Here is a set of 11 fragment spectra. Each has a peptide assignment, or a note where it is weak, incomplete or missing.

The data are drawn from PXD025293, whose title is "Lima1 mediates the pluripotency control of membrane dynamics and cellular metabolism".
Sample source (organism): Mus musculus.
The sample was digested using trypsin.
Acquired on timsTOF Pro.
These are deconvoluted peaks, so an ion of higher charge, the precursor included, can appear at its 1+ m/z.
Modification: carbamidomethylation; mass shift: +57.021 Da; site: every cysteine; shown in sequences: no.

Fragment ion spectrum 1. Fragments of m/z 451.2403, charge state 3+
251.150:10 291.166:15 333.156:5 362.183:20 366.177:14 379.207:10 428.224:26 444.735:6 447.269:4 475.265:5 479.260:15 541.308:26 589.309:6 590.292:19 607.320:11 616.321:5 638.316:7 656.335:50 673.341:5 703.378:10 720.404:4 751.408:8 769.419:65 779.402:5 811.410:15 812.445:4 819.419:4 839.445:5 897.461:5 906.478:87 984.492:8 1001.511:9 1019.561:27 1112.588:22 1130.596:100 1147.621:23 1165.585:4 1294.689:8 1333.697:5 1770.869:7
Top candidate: GFQLHIDIHGSK
Confidence in the match: 0.99
Other contenders: nothing close
Peak identities: 251.15 -> int. LH, 291.17 -> y3, 333.16 -> b3, 366.18 -> int. HID, 379.21 -> int. QLH, 428.22 -> y4, 444.74 -> y8-H2O(2+), 479.26 -> int. LHID, 541.31 -> y5, 656.34 -> y6, 751.41 -> y7-H2O, 769.42 -> y7, 811.41 -> b7, 906.48 -> y8, 1019.56 -> y9, 1130.60 -> y10-NH3, 1147.62 -> y10, 1294.69 -> y11

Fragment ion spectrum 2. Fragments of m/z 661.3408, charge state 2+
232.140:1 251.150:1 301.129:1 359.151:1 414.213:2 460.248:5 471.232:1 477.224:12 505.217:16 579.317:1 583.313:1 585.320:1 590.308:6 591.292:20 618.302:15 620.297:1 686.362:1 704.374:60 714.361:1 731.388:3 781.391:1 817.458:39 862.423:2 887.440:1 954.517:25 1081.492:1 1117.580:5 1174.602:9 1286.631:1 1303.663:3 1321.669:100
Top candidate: FGYHIIMVEGR
Confidence in the match: 0.99
Other contenders: nothing close
Peak identities: 232.14 -> y2, 251.15 -> int. HI, 301.13 -> int. YH, 414.21 -> int. YHI, 460.25 -> y4, 471.23 -> int. GYHI, 477.22 -> a4, 505.22 -> b4, 590.31 -> a5, 591.29 -> y5, 618.30 -> b5, 686.36 -> y6-H2O, 704.37 -> y6, 731.39 -> b6, 817.46 -> y7, 862.42 -> b7, 954.52 -> y8, 1117.58 -> y9, 1174.60 -> y10, 1321.67 -> precursor

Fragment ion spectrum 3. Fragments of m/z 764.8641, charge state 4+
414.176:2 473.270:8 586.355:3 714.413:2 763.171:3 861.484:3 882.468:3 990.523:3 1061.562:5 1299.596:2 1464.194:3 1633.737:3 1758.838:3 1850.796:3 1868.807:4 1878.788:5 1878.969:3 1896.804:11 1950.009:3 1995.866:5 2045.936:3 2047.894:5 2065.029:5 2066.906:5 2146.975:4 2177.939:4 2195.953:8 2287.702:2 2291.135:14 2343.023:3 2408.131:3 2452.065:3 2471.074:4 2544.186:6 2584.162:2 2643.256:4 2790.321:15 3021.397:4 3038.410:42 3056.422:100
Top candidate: EHFVHFLTQCHCYHVAEFQLPQTK
Confidence in the match: 0.99
Other contenders: nothing close
Peak identities: 414.18 -> b3, 473.27 -> y4, 586.36 -> y5, 714.41 -> y6, 861.48 -> y7, 990.52 -> y8, 1061.56 -> y9, 1299.60 -> b10, 1464.19 -> y23(2+), 1868.81 -> a14, 1878.79 -> b14-H2O, 1896.80 -> b14, 1995.87 -> b15, 2045.94 -> y16, 2066.91 -> b16, 2146.98 -> y17, 2177.94 -> b17-H2O, 2195.95 -> b17, 2343.02 -> b18, 2471.07 -> b19, 2544.19 -> y20, 2584.16 -> b20, 2643.26 -> y21, 2790.32 -> y22, 3056.42 -> precursor

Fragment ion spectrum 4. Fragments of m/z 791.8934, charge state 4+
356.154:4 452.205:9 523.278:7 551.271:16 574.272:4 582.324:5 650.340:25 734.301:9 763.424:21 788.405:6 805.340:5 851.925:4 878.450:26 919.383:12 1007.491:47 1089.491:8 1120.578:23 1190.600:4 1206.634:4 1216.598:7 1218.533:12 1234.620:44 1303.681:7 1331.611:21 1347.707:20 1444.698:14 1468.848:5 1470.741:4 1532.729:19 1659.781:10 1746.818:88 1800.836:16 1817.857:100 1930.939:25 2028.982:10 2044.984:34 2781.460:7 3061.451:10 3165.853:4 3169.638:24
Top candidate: AGHWVVLDELNLASQSILEGLNACFDHR
Confidence in the match: 0.99
Other contenders: nothing close
Peak identities: 452.21 -> b4, 523.28 -> a5, 551.27 -> b5, 574.27 -> y4, 650.34 -> b6, 734.30 -> y5, 763.42 -> b7, 805.34 -> y6, 851.93 -> b16-H2O(2+), 878.45 -> b8, 919.38 -> y7, 1007.49 -> b9, 1089.49 -> y9, 1120.58 -> b10, 1218.53 -> y10, 1234.62 -> b11, 1331.61 -> y11, 1347.71 -> b12, 1444.70 -> y12, 1659.78 -> y14, 1746.82 -> y15, 1800.84 -> y16-NH3, 1817.86 -> y16, 1930.94 -> y17, 2044.98 -> y18

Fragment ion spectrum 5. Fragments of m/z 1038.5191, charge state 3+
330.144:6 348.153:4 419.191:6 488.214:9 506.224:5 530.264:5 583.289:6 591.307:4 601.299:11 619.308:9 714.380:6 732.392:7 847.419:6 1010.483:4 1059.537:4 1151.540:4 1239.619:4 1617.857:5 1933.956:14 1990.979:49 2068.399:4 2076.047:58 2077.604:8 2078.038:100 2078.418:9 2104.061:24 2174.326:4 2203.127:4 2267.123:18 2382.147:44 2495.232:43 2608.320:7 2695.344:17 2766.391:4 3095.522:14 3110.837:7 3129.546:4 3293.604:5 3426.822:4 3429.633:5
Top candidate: EFAASLLDYIGSQAQYLHTFM[+15.9949]AITHAAK
Confidence in the match: 0.90
Other contenders: nothing close
Peak identities: 330.14 -> b3-H2O, 348.15 -> b3, 419.19 -> b4, 488.21 -> b5-H2O, 506.22 -> b5, 601.30 -> b6-H2O, 619.31 -> b6, 714.38 -> b7-H2O, 732.39 -> b7, 847.42 -> b8, 1010.48 -> b9, 1933.96 -> y17, 1990.98 -> y18, 2104.06 -> y19, 2203.13 -> y20-CH4SO, 2267.12 -> y20, 2382.15 -> y21, 2495.23 -> y22, 2608.32 -> y23, 2695.34 -> y24, 2766.39 -> y25

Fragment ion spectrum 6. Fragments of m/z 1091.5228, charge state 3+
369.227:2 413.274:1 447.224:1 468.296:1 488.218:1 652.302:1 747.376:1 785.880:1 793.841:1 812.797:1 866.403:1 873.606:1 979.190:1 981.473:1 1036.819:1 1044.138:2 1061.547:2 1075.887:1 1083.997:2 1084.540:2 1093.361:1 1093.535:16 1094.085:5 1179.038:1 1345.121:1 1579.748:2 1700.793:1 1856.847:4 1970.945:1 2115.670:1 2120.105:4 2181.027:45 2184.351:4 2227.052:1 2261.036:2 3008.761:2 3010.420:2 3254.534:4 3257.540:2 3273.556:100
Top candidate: VYAHIYHQHFDSVMQLQEEAHLNTSFK
Confidence in the match: 0.60
Other contenders: nothing close
Peak identities: 747.38 -> b6, 1345.12 -> y22(2+), 1579.75 -> b13-H2O, 1856.85 -> b15, 2227.05 -> b18, 2261.04 -> y19, 3010.42 -> y25

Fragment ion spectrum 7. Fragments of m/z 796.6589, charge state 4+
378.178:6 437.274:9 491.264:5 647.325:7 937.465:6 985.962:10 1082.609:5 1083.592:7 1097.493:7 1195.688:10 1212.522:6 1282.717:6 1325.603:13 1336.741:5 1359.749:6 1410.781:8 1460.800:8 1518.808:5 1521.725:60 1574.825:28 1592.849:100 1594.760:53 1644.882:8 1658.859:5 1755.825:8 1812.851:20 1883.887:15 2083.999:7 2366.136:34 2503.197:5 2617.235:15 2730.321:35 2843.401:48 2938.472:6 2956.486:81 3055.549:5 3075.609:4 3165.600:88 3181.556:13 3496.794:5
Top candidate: unknown

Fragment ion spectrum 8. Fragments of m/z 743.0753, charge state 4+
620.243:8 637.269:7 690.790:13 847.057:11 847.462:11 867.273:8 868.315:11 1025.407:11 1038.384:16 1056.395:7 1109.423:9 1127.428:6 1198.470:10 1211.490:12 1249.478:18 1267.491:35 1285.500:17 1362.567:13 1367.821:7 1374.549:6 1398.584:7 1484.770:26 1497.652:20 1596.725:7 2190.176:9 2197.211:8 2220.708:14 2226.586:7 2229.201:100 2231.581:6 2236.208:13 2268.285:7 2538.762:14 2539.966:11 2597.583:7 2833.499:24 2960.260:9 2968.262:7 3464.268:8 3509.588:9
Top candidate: none found

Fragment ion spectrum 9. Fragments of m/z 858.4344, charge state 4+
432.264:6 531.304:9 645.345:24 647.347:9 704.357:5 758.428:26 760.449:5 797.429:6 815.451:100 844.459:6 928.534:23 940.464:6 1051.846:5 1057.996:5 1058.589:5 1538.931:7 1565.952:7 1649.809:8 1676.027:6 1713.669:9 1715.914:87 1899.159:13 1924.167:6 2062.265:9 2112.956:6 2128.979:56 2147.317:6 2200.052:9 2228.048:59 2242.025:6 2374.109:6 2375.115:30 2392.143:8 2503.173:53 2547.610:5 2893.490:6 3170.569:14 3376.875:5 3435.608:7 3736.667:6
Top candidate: LFAVVYHHGNSATGGHYTTDVFQIGLNGWLR
Confidence in the match: 0.90
Other contenders: nothing close
Peak identities: 531.30 -> y4, 645.35 -> y5, 758.43 -> y6, 815.45 -> y7, 928.53 -> y8, 2128.98 -> b20, 2200.05 -> a21, 2228.05 -> b21, 2375.12 -> b22, 2503.17 -> b23, 3170.57 -> y29

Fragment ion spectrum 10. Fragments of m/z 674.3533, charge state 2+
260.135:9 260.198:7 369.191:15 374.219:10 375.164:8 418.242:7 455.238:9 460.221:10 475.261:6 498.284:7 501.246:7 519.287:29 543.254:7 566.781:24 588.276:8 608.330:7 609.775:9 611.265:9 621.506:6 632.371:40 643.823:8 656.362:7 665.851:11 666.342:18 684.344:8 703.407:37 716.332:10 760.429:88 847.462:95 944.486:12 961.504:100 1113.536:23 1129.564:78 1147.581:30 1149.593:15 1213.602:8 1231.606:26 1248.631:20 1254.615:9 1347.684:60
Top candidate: unassigned

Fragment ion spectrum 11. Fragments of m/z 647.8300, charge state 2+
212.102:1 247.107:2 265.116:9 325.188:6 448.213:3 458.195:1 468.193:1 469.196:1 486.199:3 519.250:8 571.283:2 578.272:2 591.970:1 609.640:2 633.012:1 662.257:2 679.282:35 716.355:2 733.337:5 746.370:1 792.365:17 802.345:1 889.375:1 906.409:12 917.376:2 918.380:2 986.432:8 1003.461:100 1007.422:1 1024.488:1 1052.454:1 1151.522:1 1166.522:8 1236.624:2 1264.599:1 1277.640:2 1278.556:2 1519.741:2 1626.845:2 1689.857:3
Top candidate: no peptide assigned